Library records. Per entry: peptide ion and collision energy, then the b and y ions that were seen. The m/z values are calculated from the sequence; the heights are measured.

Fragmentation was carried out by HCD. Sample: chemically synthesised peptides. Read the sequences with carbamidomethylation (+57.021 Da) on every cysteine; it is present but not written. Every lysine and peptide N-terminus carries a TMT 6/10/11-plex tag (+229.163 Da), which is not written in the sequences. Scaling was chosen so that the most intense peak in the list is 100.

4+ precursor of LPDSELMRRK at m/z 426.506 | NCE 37
<peaks>
266.692|3 y2^2
273.844|1 y4^3
311.539|22 y5^3
343.254|100 b1
344.743|1 y3^2
354.553|2 y6^3
376.276|22 y1
383.564|77 y7^3
410.263|4 y4^2
421.906|1 y8^3
440.307|2 b2
443.250|4 b9^3
454.257|25 y9^3
466.805|9 y5^2
531.326|4 y6^2
532.377|1 y2
555.334|71 b3
574.842|16 y7^2
586.321|2 b8^2
632.356|8 y8^2
642.366|13 b4
680.882|21 y9^2
771.409|13 b5
884.493|1 b6
</peaks>

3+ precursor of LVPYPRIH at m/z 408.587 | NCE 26
<peaks>
156.077|9 y1
261.661|9 y4^2
343.254|14 b1
391.719|4 y6^2
442.323|100 b2
478.300|10 b6^2
522.315|86 y4
534.842|3 b7^2
685.378|8 y5
702.439|6 b4
782.431|9 y6
</peaks>

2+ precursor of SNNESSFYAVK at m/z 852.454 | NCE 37
<peaks>
317.202|23 b1
376.276|100 y1
431.245|18 b2
475.344|44 y2
545.288|20 b3
546.381|41 y3
674.331|37 b4
709.445|30 y4
761.363|22 b5
848.395|32 b6
856.513|14 y5
943.545|13 y6
995.463|42 b7
1030.577|20 y7
1158.526|40 b8
1229.564|39 b9
1273.663|6 y9
1328.632|21 b10
1387.706|5 y10
</peaks>

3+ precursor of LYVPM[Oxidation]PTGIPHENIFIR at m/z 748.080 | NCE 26
<peaks>
175.119|7 y1
343.254|3 b1
435.271|2 y3
464.754|7 y7^2
506.318|4 b2
513.280|91 y8^2
548.355|1 y4
569.822|3 y9^2
598.333|3 y10^2
605.386|46 b3
662.398|4 y5
697.383|14 y12^2
790.921|2 b12^2
791.441|9 y6
819.427|10 y14^2
847.942|2 b13^2
849.474|37 b5
868.961|1 y15^2
904.484|3 b14^2
928.500|6 y7
950.493|2 y16^2
978.019|2 b15^2
1025.553|100 y8
1034.561|5 b16^2
1047.575|3 b7
1104.596|12 b8
1138.637|2 y9
1195.658|9 y10
1217.680|21 b9
1296.706|2 y11
1393.759|9 y12
</peaks>